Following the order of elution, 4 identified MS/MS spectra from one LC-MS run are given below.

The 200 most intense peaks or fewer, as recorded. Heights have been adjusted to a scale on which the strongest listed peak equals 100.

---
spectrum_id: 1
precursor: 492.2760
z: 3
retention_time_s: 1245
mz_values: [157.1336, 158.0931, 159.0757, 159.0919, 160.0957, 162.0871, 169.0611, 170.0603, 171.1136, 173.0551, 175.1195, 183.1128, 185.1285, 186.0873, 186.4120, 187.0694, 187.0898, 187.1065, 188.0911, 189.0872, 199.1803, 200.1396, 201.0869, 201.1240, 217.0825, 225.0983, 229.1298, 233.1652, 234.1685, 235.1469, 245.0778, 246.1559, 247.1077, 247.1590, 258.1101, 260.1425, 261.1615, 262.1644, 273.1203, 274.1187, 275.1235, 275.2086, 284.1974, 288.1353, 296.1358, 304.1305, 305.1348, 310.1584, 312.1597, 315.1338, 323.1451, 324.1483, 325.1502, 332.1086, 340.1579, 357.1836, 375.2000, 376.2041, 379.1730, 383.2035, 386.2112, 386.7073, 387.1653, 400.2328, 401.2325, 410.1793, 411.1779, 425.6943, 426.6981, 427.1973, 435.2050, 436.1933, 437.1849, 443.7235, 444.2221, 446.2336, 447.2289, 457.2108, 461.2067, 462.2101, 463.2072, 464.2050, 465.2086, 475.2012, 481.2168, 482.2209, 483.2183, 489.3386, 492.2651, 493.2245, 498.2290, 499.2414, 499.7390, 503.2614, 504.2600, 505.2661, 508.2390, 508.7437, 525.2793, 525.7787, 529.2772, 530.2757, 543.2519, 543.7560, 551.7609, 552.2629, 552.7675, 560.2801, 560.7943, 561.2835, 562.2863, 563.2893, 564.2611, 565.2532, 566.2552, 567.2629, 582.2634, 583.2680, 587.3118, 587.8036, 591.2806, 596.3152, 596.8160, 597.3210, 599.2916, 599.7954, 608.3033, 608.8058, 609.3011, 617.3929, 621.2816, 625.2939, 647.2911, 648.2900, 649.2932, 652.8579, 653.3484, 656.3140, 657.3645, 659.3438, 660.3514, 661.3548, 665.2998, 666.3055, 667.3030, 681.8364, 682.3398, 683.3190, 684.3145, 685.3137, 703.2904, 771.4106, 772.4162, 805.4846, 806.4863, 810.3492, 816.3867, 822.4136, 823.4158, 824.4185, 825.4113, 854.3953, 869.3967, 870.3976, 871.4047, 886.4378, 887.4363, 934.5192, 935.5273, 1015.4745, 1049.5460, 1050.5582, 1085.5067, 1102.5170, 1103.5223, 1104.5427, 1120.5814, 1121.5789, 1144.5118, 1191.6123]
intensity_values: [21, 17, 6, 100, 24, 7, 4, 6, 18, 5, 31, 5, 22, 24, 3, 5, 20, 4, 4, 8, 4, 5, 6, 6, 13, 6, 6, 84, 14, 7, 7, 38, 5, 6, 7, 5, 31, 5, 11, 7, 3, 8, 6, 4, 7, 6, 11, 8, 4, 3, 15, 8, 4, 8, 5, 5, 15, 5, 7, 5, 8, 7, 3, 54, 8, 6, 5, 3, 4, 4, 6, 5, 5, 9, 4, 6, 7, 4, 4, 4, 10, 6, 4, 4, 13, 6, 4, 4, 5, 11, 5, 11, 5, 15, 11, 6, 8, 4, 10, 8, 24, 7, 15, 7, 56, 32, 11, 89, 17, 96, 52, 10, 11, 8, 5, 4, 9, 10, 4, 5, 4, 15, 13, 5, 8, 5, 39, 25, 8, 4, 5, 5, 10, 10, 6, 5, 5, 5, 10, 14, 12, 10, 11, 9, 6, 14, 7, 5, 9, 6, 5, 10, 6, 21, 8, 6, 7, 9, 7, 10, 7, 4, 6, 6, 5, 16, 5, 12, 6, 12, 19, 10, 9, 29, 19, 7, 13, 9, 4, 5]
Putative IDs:
- GILAADESTQTIKK (prob. 90%)
Observed mass: 1473.806 Da
Fragment matches:
171.1136: b2
275.2086: y2
284.1974: b3
489.3386: y4
525.2793: y9^2
525.7787: y9^2 iso1
560.7943: y10^2
587.3118: y11-H2O^2
587.8036: y11-NH3^2
596.3152: y11^2
596.8160: y11^2 iso1
597.3210: y11^2 iso2
617.3929: y5
652.8579: y12^2
805.4846: y7
806.4863: y7 iso1
934.5192: y8
935.5273: y8 iso1
1049.5460: y9
1050.5582: y9 iso1
1120.5814: y10
1121.5789: y10 iso1
1191.6123: y11
Likely co-fragmented peptide: NAHSATTWSGQYVGGAEAR/4 at m/z 491.48, with y1 175.1195, b2 186.0873, y2 246.1559, b3 323.1451, y3 375.2000, b4 410.1793, y4 446.2336, b5 481.2168, y5 503.2614, y6 560.2801, b6 582.2634, y7 659.3438, y8 822.4136, b8 869.3967

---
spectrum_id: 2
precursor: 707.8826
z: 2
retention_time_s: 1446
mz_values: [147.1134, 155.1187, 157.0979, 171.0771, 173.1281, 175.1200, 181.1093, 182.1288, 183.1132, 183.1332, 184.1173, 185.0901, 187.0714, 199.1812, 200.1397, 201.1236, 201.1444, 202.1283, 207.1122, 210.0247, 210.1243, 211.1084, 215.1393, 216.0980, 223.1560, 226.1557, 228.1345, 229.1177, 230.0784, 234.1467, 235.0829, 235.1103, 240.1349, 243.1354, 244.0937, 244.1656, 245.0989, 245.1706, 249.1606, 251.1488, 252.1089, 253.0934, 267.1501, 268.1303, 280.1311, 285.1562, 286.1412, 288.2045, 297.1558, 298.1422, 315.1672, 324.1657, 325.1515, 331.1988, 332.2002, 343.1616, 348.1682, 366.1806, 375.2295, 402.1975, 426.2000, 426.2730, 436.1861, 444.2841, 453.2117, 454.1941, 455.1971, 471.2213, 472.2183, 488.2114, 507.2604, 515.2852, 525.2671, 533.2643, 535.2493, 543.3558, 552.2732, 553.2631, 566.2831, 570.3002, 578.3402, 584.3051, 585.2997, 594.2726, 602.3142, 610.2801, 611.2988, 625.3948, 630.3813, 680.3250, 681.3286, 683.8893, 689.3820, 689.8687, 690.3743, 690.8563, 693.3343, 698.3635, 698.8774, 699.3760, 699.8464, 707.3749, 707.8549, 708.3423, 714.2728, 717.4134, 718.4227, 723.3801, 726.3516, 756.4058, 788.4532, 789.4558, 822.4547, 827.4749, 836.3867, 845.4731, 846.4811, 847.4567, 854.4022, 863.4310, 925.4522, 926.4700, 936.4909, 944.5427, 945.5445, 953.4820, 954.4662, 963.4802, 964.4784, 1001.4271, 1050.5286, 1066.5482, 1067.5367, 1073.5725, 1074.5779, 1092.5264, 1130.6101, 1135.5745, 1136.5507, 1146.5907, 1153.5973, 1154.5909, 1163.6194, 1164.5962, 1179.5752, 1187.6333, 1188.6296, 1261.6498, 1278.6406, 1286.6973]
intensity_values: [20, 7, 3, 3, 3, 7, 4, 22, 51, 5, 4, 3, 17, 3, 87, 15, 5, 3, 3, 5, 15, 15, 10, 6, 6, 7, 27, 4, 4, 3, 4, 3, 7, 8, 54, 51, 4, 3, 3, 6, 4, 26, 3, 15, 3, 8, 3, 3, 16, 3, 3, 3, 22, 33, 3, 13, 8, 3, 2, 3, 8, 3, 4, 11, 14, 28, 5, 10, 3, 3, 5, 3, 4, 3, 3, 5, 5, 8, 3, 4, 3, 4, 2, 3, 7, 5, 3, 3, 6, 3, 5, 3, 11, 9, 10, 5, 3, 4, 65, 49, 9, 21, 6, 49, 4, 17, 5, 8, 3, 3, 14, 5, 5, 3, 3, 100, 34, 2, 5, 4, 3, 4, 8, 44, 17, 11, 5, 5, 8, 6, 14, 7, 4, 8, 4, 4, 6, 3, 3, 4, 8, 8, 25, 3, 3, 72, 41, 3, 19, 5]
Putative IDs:
- QVGGEVGASSVLSPK (prob. 99%)
Observed mass: 1413.751 Da
Fragment matches:
147.1134: y1
157.0979: internal VG
173.1281: internal LS-CO
183.1132: internal LS-H2O
184.1173: internal LS-H2O iso1
187.0714: internal GE
200.1397: a2
201.1236: internal LS
201.1444: a2 iso1
202.1283: internal LS iso1
210.1243: b2-H2O
211.1084: b2-NH3
216.0980: internal GAS
226.1557: y2-H2O
228.1345: b2
229.1177: internal EV
244.0937: internal GGE
244.1656: y2
245.0989: internal GGE iso1
245.1706: y2 iso1
267.1501: b3-H2O
268.1303: b3-NH3
285.1562: b3
286.1412: internal GEV
315.1672: internal VGAS
324.1657: b4-H2O
325.1515: b4-NH3
331.1988: y3
332.2002: y3 iso1
343.1616: internal VGGE
426.2730: y4-H2O
444.2841: y4
453.2117: b5-H2O
454.1941: b5-NH3
455.1971: b5-NH3 iso1
471.2213: b5
543.3558: y5
552.2732: b6-H2O
553.2631: b6-NH3
610.2801: b7-NH3
630.3813: y6
681.3286: b8-NH3
698.8774: p-H2O^2
699.3760: p-H2O^2 iso1
717.4134: y7
718.4227: y7 iso1
788.4532: y8
789.4558: y8 iso1
845.4731: y9
846.4811: y9 iso1
854.4022: b10-H2O
944.5427: y10
945.5445: y10 iso1
953.4820: b11-H2O
954.4662: b11-NH3
1066.5482: b12-H2O
1067.5367: b12-NH3
1073.5725: y11
1074.5779: y11 iso1
1130.6101: y12
1153.5973: b13-H2O
1154.5909: b13-H2O iso1
1187.6333: y13
1188.6296: y13 iso1
1286.6973: y14

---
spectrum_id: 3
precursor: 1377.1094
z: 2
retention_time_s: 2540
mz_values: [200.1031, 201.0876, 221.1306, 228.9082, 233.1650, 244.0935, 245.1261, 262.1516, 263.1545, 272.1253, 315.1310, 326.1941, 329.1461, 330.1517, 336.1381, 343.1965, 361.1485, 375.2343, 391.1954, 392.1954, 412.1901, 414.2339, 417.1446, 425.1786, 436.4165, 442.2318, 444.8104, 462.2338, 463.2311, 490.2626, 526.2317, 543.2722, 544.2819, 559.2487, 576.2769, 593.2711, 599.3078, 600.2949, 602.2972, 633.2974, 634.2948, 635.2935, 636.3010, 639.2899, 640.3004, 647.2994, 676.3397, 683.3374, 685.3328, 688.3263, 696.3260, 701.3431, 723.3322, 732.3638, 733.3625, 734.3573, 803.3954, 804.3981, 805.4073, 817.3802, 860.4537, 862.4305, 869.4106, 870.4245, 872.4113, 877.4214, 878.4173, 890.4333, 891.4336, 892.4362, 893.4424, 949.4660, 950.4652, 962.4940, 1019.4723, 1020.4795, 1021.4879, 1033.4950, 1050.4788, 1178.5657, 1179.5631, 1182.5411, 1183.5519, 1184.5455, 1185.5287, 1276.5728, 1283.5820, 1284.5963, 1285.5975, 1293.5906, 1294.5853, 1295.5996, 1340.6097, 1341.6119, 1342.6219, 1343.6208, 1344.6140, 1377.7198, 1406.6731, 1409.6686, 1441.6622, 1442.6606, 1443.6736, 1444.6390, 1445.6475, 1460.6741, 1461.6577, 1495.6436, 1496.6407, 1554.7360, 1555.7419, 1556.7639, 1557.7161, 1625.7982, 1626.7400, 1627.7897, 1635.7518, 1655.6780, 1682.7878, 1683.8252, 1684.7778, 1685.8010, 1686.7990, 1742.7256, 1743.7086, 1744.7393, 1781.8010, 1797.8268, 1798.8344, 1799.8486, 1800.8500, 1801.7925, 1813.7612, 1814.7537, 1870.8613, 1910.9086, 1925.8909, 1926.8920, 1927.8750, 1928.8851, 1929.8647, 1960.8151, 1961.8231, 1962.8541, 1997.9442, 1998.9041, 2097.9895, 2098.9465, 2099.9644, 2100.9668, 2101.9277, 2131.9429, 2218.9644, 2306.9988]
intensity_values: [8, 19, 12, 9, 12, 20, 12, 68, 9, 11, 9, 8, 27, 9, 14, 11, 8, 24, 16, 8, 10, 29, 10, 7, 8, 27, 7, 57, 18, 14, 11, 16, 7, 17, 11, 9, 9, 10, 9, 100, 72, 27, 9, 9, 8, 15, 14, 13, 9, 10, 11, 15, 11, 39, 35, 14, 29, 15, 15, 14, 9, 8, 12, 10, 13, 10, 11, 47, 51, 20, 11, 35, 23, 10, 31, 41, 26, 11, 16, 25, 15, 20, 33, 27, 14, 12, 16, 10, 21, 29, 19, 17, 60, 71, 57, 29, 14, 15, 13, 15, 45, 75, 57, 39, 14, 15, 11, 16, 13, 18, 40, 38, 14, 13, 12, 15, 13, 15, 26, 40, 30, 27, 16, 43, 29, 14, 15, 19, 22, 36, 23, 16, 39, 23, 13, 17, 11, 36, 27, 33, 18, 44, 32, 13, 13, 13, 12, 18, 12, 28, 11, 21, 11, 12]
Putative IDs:
- FGMISSGIFASC(cam)SDDGTAC(cam)IWDISR (prob. 99%)
Observed mass: 2752.204 Da
Fragment matches:
245.1261: y2-NH3
262.1516: y2
263.1545: y2 iso1
336.1381: b3
375.2343: y3
490.2626: y4
676.3397: y5
949.4660: y7
950.4652: y7 iso1
1020.4795: y8
1021.4879: y8 iso1
1178.5657: y10
1179.5631: y10 iso1
1276.5728: y11-NH3
1293.5906: y11
1294.5853: y11 iso1
1295.5996: y11 iso2
1495.6436: y13
1496.6407: y13 iso1
1655.6780: y14
1742.7256: y15
1813.7612: y16
1814.7537: y16 iso1
1960.8151: y17
1961.8231: y17 iso1

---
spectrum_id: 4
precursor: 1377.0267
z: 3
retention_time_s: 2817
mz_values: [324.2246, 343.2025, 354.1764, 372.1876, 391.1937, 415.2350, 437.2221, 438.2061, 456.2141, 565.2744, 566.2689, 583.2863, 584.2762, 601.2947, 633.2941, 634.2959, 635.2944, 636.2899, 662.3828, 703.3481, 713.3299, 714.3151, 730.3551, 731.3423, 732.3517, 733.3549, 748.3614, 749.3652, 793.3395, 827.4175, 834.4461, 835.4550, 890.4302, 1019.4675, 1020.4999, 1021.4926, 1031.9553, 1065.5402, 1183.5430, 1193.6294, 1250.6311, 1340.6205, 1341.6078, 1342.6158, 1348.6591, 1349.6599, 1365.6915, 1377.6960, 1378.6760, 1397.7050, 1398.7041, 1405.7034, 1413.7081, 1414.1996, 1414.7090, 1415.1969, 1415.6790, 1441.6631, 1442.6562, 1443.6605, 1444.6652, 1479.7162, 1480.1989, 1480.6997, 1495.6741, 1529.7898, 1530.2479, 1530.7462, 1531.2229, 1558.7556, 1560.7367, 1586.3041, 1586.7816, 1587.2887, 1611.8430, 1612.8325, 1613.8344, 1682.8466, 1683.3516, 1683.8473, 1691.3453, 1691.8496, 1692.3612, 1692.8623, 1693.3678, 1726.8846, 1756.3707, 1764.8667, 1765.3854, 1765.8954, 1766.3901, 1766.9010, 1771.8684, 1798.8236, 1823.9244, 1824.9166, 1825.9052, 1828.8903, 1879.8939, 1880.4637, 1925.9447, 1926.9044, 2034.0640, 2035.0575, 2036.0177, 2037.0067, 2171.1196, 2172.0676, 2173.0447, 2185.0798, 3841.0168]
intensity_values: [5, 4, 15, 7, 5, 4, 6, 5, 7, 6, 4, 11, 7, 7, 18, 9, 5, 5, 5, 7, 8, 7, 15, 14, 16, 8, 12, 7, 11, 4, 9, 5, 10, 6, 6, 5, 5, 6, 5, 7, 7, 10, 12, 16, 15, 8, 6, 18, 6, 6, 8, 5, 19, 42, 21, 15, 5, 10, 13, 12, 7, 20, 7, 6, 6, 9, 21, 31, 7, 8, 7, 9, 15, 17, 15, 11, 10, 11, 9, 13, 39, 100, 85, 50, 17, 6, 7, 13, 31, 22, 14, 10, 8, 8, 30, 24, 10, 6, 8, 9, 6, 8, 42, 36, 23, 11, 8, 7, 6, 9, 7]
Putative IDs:
- NGSITQFPILTMPNDDITHPIPDLTGYITEGQIFVDR (prob. 90%)
Observed mass: 4128.058 Da
Fragment matches:
354.1764: b4-H2O
372.1876: b4
456.2141: b5-NH3
583.2863: b6-H2O
584.2762: b6-NH3
601.2947: b6
730.3551: b7-H2O
731.3423: b7-NH3
748.3614: b7
749.3652: b7 iso1
827.4175: b8-H2O
834.4461: y7
835.4550: y7 iso1
1250.6311: y22^2
1397.7050: y12
1398.7041: y12 iso1
1413.7081: y25^2
1414.1996: y25^2 iso1
1414.7090: y25^2 iso2
1586.3041: y28^2
1611.8430: y14
1612.8325: y14 iso1
1613.8344: y14 iso2
1682.8466: y30-NH3^2
1683.3516: y30-NH3^2 iso1
1683.8473: y30-NH3^2 iso2
1691.3453: y30^2
1691.8496: y30^2 iso1
1692.3612: y30^2 iso2
1692.8623: y30^2 iso3
1726.8846: y15
1756.3707: y31-NH3^2
1764.8667: y31^2
1823.9244: y16
1824.9166: y16 iso1
1825.9052: y16 iso2
1828.8903: y32^2
2034.0640: y18
2035.0575: y18 iso1
2171.1196: y19

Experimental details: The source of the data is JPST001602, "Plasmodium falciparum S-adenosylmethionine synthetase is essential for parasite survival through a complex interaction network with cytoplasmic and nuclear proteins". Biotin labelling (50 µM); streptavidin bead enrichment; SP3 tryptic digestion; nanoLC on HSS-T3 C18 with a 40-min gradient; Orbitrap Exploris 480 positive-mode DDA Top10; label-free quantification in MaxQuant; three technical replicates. Sample conditions: organism: Plasmodium falciparum; strain: NF54; extract: streptavidin pull-down of biotinylated proteins; method: nanoLC-MS/MS Orbitrap Exploris 480 DDA positive mode. Proteolytic enzyme: trypsin. Fragmentation was carried out by HCD.